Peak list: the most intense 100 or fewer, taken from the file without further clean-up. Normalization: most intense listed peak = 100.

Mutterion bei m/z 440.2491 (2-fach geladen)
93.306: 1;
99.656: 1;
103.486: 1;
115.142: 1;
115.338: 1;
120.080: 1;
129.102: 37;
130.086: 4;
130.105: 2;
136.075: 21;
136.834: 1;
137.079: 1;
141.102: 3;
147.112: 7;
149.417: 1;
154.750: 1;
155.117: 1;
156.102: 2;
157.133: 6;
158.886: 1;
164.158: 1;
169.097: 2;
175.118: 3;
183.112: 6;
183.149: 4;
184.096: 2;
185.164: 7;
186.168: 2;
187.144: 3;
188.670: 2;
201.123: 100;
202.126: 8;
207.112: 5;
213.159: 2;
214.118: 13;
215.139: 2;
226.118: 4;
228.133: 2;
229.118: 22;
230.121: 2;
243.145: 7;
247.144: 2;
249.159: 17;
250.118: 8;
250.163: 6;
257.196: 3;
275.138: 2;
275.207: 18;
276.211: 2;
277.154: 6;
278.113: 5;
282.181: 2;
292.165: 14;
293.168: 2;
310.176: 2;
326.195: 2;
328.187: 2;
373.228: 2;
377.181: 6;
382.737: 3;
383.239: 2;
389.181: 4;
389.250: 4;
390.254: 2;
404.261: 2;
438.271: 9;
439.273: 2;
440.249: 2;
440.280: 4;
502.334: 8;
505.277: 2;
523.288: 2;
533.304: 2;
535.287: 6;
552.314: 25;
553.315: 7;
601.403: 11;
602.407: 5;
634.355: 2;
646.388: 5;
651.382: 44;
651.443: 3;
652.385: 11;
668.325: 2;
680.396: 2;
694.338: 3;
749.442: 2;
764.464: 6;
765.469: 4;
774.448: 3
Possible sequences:
  DLVNYKK (firm)
Calculated mass: 878.4862 Da; Mass error: -2.9 ppm; Share of listed intensity explained: 71%; Bond coverage: 6 of 6; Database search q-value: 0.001; Source protein: Transcriptional regulator MntR (Fjoh_0933, A5FLF4); Precursor neutral mass: 878.484 Da
Ions assigned: y1-H2O (129.102) | y1-NH3 (130.086) | y1-H2O isotope (130.105) | Y immonium (136.075) | Y immonium isotope (137.079) | y1 (147.112) | int LV-CO (185.164) | int LV-CO isotope (186.168) | a2 (201.123) | a2 isotope (202.126) | int LV (213.159) | int VN (214.118) | b2 (229.118) | b2 isotope (230.121) | int NY-CO (250.118) | y2-H2O (257.196) | y2 (275.207) | y2 isotope (276.211) | int NY (278.113) | int YK (292.165) | int YK isotope (293.168) | b3-H2O (310.176) | y5 2+ (326.195) | b3 (328.187) | int VNY (377.181) | y6 2+ (382.737) | y6 2+ isotope (383.239) | y3 (438.271) | y3 isotope (439.273) | precursor 2+ (440.249) | int VNYK (505.277) | y4-NH3 (535.287) | y4 (552.314) | y4 isotope (553.315) | y5-NH3 (634.355) | y5 (651.382) | y5 isotope (652.385) | y6 (764.464) | y6 isotope (765.469)

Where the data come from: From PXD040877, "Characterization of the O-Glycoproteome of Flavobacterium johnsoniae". The sample comes from Flavobacterium johnsoniae UW101. The sample: strain: UW101; extract: SDS-PAGE gel bands, trypsin digest. Proteolysis: trypsin. Analysis was carried out on Orbitrap Fusion Lumos.